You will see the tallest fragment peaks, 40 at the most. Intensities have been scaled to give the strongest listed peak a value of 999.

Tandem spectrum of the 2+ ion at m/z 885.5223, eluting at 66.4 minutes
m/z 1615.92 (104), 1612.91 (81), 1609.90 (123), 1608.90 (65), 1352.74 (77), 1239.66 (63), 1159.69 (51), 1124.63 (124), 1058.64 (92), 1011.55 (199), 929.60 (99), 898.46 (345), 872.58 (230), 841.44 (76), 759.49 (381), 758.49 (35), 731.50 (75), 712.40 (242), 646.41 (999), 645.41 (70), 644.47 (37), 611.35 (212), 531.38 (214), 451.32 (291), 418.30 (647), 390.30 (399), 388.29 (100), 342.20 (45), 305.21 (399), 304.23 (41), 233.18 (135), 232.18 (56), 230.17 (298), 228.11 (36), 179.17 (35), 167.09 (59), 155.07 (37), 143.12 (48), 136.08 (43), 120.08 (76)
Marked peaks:
646.41	b3+
418.30	b1+
305.21	cleaved tag
390.30	a1+
759.49	b4+
898.46	y5+
451.32	y1+
712.40	y3+
872.58	b5+
531.38	b2+
611.35	y2+
1011.55	y6+
1124.63	y7+
929.60	b6+
1058.64	b7+
1352.74	y9+
841.44	y4+
731.50	a4+
1239.66	y8+
1159.69	b8+
342.20	internal-LDI
Call: (tmtpro)-ILDILGETC(cam)K(tmtpro)
Confidence: very high
Lower-ranked matches: nothing close
Chemical formula: C66[13C]14H138N14[15N]4O23S
Calculated monoisotopic mass: 1769.0254 Da
Error: +2.6 ppm
Explained intensity: 78%
Stretches of unproven order: none

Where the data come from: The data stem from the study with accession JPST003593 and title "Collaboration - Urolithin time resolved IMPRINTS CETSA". Sampled organism(s): Homo sapiens. Experimental condition: strain: HEK293; material: cells; fraction: 18. Protease used: trypsin. Instrument used: Q Exactive. Fragmentation used: HCD.